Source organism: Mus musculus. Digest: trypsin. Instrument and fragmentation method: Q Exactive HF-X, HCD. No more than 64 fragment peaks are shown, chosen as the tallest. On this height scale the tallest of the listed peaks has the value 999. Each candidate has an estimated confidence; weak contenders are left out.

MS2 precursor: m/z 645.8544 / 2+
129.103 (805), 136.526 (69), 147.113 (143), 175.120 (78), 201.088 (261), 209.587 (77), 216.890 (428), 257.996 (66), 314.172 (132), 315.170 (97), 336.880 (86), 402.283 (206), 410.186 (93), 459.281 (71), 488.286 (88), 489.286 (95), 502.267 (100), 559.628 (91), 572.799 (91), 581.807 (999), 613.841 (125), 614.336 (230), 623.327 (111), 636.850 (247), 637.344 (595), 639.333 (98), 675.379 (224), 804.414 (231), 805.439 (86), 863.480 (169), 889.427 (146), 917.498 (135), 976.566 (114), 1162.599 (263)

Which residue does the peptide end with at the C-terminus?
Lysine (K)

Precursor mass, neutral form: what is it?
The m/z less the proton mass (1.00728), all multiplied by 2, is 1289.694 Da.

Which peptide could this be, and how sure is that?
KGSTLEGSEVRK
Estimated probability: 0.99

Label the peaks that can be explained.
{"y1-H2O": 129.103, "y1": 147.113, "y3": 402.283, "b11(2+)": 572.799, "y11(2+)": 581.807, "precursor-H2O(2+)": 636.850, "precursor-NH3(2+)": 637.344, "y6": 675.379, "y7": 804.414, "b9": 889.427, "y8": 917.498, "y11": 1162.599}

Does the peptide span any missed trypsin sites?
It contains 2, located after K1 and R11.

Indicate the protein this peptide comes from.
Eukaryotic translation initiation factor 2D (Eif2d, Q61211), residues 389 to 400.